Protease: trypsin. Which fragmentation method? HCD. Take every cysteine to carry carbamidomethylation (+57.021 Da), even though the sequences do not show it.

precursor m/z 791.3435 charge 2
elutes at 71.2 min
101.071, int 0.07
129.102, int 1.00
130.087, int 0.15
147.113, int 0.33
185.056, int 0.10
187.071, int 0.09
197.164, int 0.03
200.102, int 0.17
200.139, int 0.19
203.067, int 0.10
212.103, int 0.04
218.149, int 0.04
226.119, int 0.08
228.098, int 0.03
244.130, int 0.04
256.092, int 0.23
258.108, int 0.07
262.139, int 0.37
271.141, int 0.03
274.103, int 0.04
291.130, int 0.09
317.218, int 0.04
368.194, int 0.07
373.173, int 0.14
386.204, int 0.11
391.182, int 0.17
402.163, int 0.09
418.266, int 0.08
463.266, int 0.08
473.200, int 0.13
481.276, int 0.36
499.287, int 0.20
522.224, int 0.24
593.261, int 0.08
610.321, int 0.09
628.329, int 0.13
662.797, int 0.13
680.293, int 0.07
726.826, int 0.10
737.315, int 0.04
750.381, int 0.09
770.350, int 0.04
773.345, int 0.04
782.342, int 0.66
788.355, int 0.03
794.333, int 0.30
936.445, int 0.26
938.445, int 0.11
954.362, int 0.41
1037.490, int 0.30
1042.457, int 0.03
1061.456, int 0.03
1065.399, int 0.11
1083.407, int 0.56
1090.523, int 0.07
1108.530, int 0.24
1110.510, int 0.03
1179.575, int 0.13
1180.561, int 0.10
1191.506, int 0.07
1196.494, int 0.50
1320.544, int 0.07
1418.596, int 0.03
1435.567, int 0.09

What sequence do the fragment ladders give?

The neutral mass calculated from the precursor m/z 791.3435 and charge 2+ is 1580.672 Da.

y series (read from the C-terminus; start 19.018, water plus a proton):
y1 147.113: +128.095 = K
y2 262.139: +115.026 = D
y3 391.182: +129.043 = E
y4 522.224: +131.042 = M
y5 593.261: +71.037 = A
y6 680.293: +87.032 = S
y7 737.315: +57.022 = G
y8 794.333: +57.018 = G
y9 954.362: +160.029 = C(+57.02)
y10 1083.407: +129.045 = E
y11 1196.494: +113.087 = L/I
The whole peptide (MH+) lies 385.19 above the last y ion, matching a stretch that the mass alone does not identify

b fragments, read from the N-terminus, starting with one proton (1.007):
b(n) 187.071: +186.064 = a gap that could be W, or A + D, or E + G
b(n) 258.108: +71.037 = A
b(n) 386.204: +128.096 = K
b(n) 499.287: +113.083 = L/I
b(n) 628.329: +129.042 = E
b(n) 788.355: +160.026 = C(+57.02)
b(n) 1191.506: +403.151 = a stretch that the mass alone does not identify
b(n) 1320.544: +129.038 = E
b(n) 1435.567: +115.023 = D
Beyond the last b ion, up to the whole peptide (MH+, less water): 128.10 = K

These steps get as far as <gap 186.064>AKLECGGSAMEDK, leaving the gaps open. Mass does not tell L from I, so L stands for either.

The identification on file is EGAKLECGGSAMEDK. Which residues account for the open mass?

EG weighs 186.064, for the gap of 186.064.
Its calculated mass is 1580.681 Da, and the precursor gives 1580.672.

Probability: 99%
What each peak is:
| m/z | ion |
|---|---|
| 129.10 | y1-H2O |
| 782.34 | precursor-H2O^2 |
| 1083.41 | y10 |
| 1196.49 | y11 |
| 954.36 | y9 |
| 262.14 | y2 |
| 481.28 | b5-H2O |
| 147.11 | y1 |
| 794.33 | y8 |
| 522.22 | y4 |
| 499.29 | b5 |
| 200.14 | int AK |
| 391.18 | y3 |
| 130.09 | y1-NH3 |
| 373.17 | y3-H2O |
| 662.80 | y12^2 |
| 628.33 | b6 |
| 386.20 | b4 |
| 1065.40 | y10-H2O |
| 726.83 | y14^2 |
| 1435.57 | b14 |
| 187.07 | b2 |
| 610.32 | b6-H2O |
| 593.26 | y5 |
| 368.19 | b4-H2O |
| 1320.54 | b13 |
| 680.29 | y6 |
| 1191.51 | b12 |
| 258.11 | b3 |
| 737.32 | y7 |
| 244.13 | y2-H2O |
| 770.35 | b7-H2O |
| 788.36 | b7 |
| 1042.46 | b11-H2O |